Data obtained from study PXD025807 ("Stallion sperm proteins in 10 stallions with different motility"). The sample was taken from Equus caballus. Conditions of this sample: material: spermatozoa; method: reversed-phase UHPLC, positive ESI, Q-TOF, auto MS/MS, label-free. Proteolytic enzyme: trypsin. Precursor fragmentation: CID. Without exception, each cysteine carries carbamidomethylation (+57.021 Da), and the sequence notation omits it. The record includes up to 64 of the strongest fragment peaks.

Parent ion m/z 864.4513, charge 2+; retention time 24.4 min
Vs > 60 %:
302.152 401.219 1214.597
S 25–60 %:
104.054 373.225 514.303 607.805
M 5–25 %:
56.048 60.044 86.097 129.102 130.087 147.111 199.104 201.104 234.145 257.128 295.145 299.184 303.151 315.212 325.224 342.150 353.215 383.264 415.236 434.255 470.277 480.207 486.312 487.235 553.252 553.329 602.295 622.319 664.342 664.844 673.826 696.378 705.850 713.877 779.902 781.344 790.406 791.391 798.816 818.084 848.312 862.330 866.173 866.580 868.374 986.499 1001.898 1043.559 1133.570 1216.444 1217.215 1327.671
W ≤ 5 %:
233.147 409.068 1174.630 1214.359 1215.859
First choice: GLMVIPMHNLGMSISK, 99%
PTMs: none
Chemical formula: C75H130N20O20S3
Theoretical neutral mass: 1726.8932 Da
Error: -3.0 ppm
Intensity explained: 64%
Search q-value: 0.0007
Observed mass: 1726.888 Da
Stretches of unproven order: G1-M3, P6-M7, H8-L10, G11-M12, S13-I14
Peak identities: 147.111 -> y1 +K, 234.145 -> y2 +S, 434.255 -> y4 +SI, 622.319 -> y6 +GM, 986.499 -> y9 +HNL, 1214.597 -> y11 +PM, 607.805 -> y11^2, 1327.671 -> y12 +I, 664.342 -> y12^2, 713.877 -> y13^2 +V, 302.152 -> b3 +GLM, 401.219 -> b4 +V, 514.303 -> b5 +I, 791.391 -> b15^2, 129.102 -> y1-18, 130.087 -> y1-17, 373.225 -> a4, 60.044 -> immonium S, 86.097 -> immonium L/I, 104.054 -> immonium M